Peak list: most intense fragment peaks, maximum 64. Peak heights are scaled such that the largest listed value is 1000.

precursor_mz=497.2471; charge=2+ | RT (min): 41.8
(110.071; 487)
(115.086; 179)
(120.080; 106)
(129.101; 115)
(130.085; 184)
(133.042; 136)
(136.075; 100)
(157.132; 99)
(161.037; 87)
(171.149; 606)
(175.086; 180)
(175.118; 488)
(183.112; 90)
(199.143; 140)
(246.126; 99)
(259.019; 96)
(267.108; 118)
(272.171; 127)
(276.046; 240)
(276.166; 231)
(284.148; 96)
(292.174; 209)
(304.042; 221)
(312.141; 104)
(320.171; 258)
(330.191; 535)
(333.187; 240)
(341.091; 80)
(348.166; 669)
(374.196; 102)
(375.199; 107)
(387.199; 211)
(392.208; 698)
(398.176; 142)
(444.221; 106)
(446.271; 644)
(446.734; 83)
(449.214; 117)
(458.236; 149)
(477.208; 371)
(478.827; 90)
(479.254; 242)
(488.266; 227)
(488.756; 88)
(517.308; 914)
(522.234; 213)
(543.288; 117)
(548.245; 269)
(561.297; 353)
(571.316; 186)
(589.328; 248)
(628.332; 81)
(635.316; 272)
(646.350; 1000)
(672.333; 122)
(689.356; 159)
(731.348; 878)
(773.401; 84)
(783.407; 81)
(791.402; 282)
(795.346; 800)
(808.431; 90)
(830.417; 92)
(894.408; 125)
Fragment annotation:
  731.348 y6-CH4SO
  795.346 y6
  171.149 a2
  175.118 y1
  635.316 y5
  522.234 y4
  571.316 y5-CH4SO
  458.236 y4-CH4SO
  398.176 y6++
  199.143 b2
  133.042 imm. C(cam)
  894.408 y7
  375.199 y3
  830.417 y7-CH4SO
Candidate: VVC[Carbamidomethyl]LM[Oxidation]AER
Probability correct: 99%
Share of listed intensity explained: 27%
Cleavages seen: 6 of 7
Protein match: Phosphatidylinositol mannoside acyltransferase (patA, P9WMB5)
Species: Mycobacterium tuberculosis
Precursor neutral mass: 992.480 Da
Residues whose order the peaks leave open: A6-E7

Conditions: The analysed material came from Mycobacterium tuberculosis H37Rv. The protein sample was treated with trypsin for digestion. Instrument of acquisition: Orbitrap Eclipse.